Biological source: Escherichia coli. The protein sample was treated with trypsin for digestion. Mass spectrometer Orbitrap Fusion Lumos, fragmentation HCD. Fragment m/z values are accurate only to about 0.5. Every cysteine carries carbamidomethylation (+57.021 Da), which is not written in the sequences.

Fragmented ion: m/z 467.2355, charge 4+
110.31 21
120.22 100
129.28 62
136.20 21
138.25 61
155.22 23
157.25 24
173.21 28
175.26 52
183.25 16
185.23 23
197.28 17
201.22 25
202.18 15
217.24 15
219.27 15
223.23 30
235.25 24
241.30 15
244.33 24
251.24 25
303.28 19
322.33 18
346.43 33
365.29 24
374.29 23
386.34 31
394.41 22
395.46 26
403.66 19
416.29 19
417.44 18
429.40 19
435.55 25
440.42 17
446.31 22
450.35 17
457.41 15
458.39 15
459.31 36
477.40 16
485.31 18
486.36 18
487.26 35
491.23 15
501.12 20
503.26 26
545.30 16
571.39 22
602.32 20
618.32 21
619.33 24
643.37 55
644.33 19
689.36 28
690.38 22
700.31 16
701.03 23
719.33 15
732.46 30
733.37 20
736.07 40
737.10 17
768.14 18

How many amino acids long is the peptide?
It has 16 residues.

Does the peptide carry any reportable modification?
Yes, the peptide carries oxidation on M2 and oxidation on M6.

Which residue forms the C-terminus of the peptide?
Arginine, symbol R.

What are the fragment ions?
175.26 y(1) | 303.28 y(2) | 416.29 y(3) | 459.31 b(8)-18^2+ | 487.26 y(4) | 602.32 y(5) | 689.36 y(6) | 732.46 y(12)^2+ | 768.14 y(13)^2+

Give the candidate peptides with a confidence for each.
AM(ox)LANM(ox)RDELSDALKR
How sure: 0.99

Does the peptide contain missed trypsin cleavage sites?
The sequence shows 2: after R7 and K15.

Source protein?
Nus factor SuhB (suhB, P0ADG6), residues 252 to 267.